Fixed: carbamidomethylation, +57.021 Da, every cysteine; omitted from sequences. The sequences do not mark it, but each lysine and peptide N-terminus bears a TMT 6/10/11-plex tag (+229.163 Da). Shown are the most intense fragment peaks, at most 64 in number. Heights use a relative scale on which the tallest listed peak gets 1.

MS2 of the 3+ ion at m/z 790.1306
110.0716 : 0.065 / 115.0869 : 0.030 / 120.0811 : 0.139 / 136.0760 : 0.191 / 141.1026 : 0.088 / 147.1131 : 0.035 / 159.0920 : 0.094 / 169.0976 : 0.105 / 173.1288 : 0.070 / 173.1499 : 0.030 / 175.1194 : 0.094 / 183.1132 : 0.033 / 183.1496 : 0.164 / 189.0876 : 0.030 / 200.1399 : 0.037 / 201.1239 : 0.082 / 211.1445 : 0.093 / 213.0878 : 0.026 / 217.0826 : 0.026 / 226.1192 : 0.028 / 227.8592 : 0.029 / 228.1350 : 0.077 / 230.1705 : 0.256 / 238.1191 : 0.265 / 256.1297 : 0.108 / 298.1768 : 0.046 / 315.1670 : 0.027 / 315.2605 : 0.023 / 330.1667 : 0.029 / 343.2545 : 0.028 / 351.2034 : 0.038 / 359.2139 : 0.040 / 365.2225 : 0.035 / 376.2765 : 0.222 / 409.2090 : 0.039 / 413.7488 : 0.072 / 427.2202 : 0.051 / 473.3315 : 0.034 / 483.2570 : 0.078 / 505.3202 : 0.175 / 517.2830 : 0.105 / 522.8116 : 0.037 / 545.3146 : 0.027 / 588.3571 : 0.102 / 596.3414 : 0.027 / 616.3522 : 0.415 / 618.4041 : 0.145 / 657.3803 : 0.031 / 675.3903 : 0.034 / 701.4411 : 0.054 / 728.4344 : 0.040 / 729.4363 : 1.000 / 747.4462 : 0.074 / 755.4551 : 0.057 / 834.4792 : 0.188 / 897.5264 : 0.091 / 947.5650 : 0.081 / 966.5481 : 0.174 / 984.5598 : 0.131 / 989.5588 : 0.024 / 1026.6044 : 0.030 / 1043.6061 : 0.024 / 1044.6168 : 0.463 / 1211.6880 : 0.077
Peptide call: ETGVLPASINIPLSELEK, 99%
Calculated monoisotopic mass: 2367.3667 Da; Precursor error: +1.4 ppm; Intensity explained: 81%; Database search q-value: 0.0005; Observed mass: 2367.370 Da
What each peak is: {"PA-28 internal": 141.1026, "PA internal": 169.0976, "SI-28 internal": 173.1288, "SI-18 internal": 183.1132, "LP-28 internal": 183.1496, "SE-28 internal": 189.0876, "IN-28 internal": 200.1399, "SI internal": 201.1239, "LP internal": 211.1445, "SE internal": 217.0826, "IN internal": 228.1350, "intact tag": 230.1705, "PAS-18 internal": 238.1191, "PAS internal": 256.1297, "PLS internal": 298.1768, "SIN internal": 315.1670, "LSE internal": 330.1667, "b1": 359.2139, "y4-18(2+)": 365.2225, "y1": 376.2765, "PLSE internal": 427.2202, "PASIN internal": 483.2570, "y2": 505.3202, "b3": 517.2830, "y7(2+)": 522.8116, "a4": 588.3571, "PASINI internal": 596.3414, "b4": 616.3522, "y3": 618.4041, "a5": 701.4411, "b5": 729.4363, "y4": 747.4462, "y5": 834.4792, "b7": 897.5264, "y6": 947.5650, "b8-18": 966.5481, "b8": 984.5598, "y7-18": 1026.6044, "y7": 1044.6168, "b10": 1211.6880}

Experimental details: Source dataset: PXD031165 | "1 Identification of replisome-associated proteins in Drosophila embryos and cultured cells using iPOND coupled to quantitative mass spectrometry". Sample origin: Drosophila melanogaster. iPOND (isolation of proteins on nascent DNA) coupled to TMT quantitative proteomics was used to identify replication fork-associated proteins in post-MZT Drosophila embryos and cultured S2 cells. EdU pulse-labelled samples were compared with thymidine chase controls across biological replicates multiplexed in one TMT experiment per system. Sample conditions: extract: iPOND streptavidin pull-down of EdU-labelled nascent chromatin; multiplexed conditions: EdU pulse and thymidine chase replicates. The protease used was trypsin. Precursor fragmentation: HCD.